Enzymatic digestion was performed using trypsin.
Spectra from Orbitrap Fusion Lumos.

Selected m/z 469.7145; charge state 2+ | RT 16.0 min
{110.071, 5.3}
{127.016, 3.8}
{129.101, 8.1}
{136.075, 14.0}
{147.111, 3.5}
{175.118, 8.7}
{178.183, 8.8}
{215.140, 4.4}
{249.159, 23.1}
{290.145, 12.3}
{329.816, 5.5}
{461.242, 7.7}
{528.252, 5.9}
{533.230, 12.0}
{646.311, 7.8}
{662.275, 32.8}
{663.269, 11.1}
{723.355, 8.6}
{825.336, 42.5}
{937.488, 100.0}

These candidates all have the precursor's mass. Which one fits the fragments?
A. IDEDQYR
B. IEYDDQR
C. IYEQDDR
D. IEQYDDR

Option: C; peptide: IYEQDDR.

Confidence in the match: firm, 99%
Ion assignments: {"175.12": "y1+", "290.15": "y2+", "533.23": "y4+", "662.28": "y5+", "825.34": "y6+", "249.16": "a2+", "136.08": "imm. Y"}